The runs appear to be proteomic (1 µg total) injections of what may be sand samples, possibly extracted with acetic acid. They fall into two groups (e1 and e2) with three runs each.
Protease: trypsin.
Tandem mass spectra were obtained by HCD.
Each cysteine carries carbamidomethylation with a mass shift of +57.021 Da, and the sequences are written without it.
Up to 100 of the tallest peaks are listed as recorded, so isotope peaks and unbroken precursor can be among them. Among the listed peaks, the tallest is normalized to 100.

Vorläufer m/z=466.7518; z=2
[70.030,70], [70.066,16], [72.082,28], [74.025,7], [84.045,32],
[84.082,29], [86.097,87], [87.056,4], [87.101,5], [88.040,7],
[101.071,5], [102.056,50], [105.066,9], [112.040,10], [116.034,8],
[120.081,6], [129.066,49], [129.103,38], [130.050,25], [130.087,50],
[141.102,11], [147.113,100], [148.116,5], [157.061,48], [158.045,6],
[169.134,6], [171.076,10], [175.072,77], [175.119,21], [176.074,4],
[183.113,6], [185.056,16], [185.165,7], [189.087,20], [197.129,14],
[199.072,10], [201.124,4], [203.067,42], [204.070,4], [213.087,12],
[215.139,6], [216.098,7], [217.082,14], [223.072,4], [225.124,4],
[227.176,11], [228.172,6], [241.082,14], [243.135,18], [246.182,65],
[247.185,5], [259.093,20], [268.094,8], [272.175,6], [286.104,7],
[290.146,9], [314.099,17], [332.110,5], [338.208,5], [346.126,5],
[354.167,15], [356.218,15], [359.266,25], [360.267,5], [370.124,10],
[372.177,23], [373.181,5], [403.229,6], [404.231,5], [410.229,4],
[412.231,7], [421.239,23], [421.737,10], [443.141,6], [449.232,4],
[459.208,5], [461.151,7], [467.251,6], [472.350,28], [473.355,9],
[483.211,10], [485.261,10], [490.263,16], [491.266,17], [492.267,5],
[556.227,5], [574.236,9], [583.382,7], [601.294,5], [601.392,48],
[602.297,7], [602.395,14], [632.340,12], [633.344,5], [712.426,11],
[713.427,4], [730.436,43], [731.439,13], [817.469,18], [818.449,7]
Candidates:
  N[Deamidated]SEELLVK (confidence 95%)
Elemental formula: C40H69N9O16 | Precursor error: +3.0 ppm | Intensity explained: 67% | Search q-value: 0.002 | Order not fixed by the main ion series: none
Peak identities:
y1: 147.113
y2: 246.182
y3: 359.266
y4: 472.350
y5: 601.392
y6: 730.436
y7: 817.469
b2: 203.067
b3: 332.110
b4: 461.151
b5: 574.236
y1-18: 129.103
y1-17: 130.087
y2-18: 228.172
y5-18: 583.382
y6-18: 712.426
b2-18: 185.056
b3-18: 314.099
b4-18: 443.141
b5-18: 556.227
a1: 88.040
a2: 175.072
internal SE-28: 189.087
internal SE-18: 199.072
internal EL-28: 215.139
internal SE: 217.082
internal EL-18: 225.124
internal LL: 227.176
internal EE-18: 241.082
internal EL: 243.135
internal EE: 259.093
internal ELL-18: 338.208
internal SEE: 346.126
internal EEL-18: 354.167
internal ELL: 356.218
internal EEL: 372.177
internal SEEL: 459.208
internal EELL: 485.261
V immonium: 72.082
E-18 immonium: 84.045
K-17 immonium: 84.082
L/I immonium: 86.097
E immonium: 102.056
L/I immonium 13C: 87.101
y1 13C: 148.116
a2 13C: 176.074
b2 13C: 204.070
y2 13C: 247.185
y3 13C: 360.267
internal EEL 13C: 373.181
y4 13C: 473.355
y5 13C: 602.395
y6-18 13C: 713.427
y6 13C: 731.439